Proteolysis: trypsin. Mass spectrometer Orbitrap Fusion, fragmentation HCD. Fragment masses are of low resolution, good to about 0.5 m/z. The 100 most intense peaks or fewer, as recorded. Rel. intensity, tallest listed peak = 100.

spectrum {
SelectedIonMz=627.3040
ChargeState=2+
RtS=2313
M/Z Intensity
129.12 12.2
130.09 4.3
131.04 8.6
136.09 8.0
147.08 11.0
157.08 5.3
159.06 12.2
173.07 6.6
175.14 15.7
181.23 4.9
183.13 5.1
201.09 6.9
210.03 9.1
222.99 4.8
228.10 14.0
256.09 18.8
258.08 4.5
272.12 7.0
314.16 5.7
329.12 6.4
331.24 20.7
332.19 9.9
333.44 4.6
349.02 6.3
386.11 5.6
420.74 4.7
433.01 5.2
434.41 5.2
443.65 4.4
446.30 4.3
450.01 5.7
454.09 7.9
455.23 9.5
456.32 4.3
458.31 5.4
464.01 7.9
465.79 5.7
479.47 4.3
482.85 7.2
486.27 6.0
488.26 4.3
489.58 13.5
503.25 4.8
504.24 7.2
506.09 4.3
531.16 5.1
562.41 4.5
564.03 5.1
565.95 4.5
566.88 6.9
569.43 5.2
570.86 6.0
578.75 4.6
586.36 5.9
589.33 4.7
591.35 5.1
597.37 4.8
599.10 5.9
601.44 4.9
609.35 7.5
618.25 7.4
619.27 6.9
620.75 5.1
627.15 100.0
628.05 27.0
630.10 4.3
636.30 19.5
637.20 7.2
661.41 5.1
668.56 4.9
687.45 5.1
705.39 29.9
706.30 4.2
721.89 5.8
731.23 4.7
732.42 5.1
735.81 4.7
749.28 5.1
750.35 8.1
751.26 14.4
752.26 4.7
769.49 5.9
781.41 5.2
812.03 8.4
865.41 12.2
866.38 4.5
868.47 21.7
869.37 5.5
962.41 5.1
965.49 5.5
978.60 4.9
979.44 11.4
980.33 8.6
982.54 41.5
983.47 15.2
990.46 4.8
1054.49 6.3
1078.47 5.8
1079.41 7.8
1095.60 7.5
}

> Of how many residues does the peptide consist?
The peptide has 11 residues.

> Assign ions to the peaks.
982.54	y8
705.39	y6
868.47	y7
636.30	b6
983.47	y8+i
159.06	b2
129.12	y1-18
147.08	y1
131.04	a2
136.09	Y immonium
1095.60	y9
637.20	b6+i
272.12	b3
869.37	y7+i
965.49	y8-17
706.30	y6+i

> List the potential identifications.
* SAINYSEDNLK, probability 0.99